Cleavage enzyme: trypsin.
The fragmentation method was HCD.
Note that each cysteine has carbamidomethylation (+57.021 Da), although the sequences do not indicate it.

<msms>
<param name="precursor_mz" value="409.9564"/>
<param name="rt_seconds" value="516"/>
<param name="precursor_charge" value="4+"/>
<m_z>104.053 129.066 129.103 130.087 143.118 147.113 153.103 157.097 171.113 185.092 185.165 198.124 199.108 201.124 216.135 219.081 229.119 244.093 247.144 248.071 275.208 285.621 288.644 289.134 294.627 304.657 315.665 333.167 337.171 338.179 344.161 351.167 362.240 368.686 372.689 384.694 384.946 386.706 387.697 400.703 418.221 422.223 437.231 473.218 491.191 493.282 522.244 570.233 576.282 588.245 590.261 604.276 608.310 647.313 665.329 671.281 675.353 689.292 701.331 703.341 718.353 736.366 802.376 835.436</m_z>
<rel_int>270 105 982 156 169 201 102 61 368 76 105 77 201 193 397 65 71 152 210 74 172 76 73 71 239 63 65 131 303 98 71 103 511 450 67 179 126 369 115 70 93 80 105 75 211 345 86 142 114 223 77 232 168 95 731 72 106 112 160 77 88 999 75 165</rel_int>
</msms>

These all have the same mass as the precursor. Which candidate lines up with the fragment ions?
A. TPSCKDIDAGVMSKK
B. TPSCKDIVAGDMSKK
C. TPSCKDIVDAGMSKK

(B)

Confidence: 99%
Assigned peaks: 147.113 (y1), 275.208 (y2), 362.240 (y3), 493.282 (y4), 247.144 (y4 2+), 608.310 (y5), 304.657 (y5 2+), 665.329 (y6), 333.167 (y6 2+), 736.366 (y7), 368.686 (y7 2+), 835.436 (y8), 418.221 (y8 2+), 384.694 (y14 4+), 199.108 (b2), 689.292 (b6), 802.376 (b7), 129.103 (y1-H2O), 130.087 (y1-NH3), 647.313 (y6-H2O), 718.353 (y7-H2O), 671.281 (b6-H2O), 171.113 (a2), 129.066 (internal AG), 157.097 (internal PS-CO), 185.092 (internal PS), 198.124 (internal SK-H2O), 201.124 (internal DI-CO), 216.135 (internal SK), 219.081 (internal MS), 229.119 (internal DI), 244.093 (internal AGD), 248.071 (internal SC), 289.134 (internal CK), 473.218 (internal PSCK), 491.191 (internal SCKD), 588.245 (internal PSCKD), 701.331 (internal PSCKDI), 104.053 (immonium M), 384.946 (y14 4+ iso1)